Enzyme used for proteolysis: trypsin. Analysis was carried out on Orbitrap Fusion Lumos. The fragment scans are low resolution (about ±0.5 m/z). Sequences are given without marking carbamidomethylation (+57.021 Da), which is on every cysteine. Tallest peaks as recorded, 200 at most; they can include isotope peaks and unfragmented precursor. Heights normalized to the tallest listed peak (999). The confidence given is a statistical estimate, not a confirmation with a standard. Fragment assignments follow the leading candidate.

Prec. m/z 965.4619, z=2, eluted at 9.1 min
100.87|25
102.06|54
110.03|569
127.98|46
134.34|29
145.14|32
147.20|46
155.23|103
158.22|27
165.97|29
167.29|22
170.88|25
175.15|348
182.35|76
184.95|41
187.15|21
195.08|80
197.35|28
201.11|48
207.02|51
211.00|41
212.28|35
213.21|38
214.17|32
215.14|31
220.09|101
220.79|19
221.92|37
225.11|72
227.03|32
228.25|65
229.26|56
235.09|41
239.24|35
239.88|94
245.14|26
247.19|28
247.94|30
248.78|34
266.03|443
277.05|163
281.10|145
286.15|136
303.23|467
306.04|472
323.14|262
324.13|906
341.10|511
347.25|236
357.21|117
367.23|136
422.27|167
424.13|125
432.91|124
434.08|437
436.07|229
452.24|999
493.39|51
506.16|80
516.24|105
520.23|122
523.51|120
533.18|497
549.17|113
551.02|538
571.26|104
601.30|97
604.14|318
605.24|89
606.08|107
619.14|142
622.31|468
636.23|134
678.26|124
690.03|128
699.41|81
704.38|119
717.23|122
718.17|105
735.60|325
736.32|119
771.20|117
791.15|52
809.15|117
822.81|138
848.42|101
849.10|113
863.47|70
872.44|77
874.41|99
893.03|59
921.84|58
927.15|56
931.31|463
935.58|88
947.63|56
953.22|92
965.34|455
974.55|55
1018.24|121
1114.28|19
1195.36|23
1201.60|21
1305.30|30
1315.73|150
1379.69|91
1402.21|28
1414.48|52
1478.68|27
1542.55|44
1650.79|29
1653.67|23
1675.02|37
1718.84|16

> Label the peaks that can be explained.
175.15 -> y1+, 303.23 -> y2+, 678.26 -> y5+, 1379.69 -> y12+, 1478.68 -> y13+, 872.44 -> y15++, 187.15 -> b2+, 324.13 -> b3+, 452.24 -> b4+, 622.31 -> b6+, 735.60 -> b7+, 848.42 -> b8+, 935.58 -> b9+, 286.15 -> y2-NH3+, 863.47 -> y15-H2O++, 974.55 -> b10-H2O+, 102.06 -> a1+, 424.13 -> a4+, 110.03 -> immonium H

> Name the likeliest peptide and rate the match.
EGHQVALLSGEMM[Oxidation]VEQR
Match probability: 95%
Runners-up: EGHQVALLSGEM[Oxidation]MVEQR (prob. 5%)
Too few site-determining ions to place the modification firmly.

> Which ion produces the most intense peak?
The annotation at m/z 452.24 is b4+, which stands for the first 4 residues (EGHQ), charge 1+.

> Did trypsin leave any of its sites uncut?
No.

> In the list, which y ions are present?
y1, y2, y5, y12, y13 and y15.

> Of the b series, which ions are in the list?
b2, b3, b4, b6, b7, b8 and b9.